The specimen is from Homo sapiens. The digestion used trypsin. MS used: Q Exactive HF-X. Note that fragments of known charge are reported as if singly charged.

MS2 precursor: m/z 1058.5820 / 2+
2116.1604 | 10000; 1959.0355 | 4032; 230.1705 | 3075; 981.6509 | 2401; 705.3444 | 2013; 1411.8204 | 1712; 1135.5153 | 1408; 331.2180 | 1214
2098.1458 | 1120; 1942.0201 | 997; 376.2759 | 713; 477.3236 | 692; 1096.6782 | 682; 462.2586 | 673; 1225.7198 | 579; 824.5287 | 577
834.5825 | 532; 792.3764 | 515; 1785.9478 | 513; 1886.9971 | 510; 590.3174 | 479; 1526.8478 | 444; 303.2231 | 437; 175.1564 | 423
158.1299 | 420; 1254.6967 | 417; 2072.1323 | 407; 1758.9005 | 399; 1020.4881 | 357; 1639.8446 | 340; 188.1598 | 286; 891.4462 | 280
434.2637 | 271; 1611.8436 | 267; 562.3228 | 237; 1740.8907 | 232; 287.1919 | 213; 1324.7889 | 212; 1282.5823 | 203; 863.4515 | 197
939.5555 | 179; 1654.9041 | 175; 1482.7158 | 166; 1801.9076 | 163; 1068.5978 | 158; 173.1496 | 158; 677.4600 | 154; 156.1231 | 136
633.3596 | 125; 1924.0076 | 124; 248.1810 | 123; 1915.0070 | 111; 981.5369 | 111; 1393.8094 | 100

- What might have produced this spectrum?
  (tmt)-TMQDSVEDFK(tmt)TK(tmt), 0.99

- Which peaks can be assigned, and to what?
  {"2116.1604": "precursor", "230.1705": "tag ion", "981.6509": "y(4)", "705.3444": "b(4)", "1411.8204": "y(8)", "1135.5153": "b(8)", "331.2180": "b(1)", "376.2759": "y(1)", "477.3236": "y(2)", "1096.6782": "y(5)", "462.2586": "b(2)", "1225.7198": "y(6)", "834.5825": "y(3)", "792.3764": "b(5)", "1785.9478": "y(11)", "590.3174": "b(3)", "1526.8478": "y(9)", "303.2231": "a(1)", "1020.4881": "b(7)", "1639.8446": "b(10)", "891.4462": "b(6)", "434.2637": "a(2)", "1611.8436": "a(10)", "562.3228": "a(3)", "1740.8907": "b(11)", "1324.7889": "y(7)", "1282.5823": "b(9)", "863.4515": "a(6)", "1654.9041": "y(10)", "1393.8094": "y(8)-H2O"}

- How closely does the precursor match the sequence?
  The calculated m/z is 1058.5818, so the error is +0.2 ppm.

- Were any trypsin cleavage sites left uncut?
  Missed cleavages: 1; C-terminal to K10.

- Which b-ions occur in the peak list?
  b1, b2, b3, b4, b5, b6, b7, b8, b9, b10 and b11.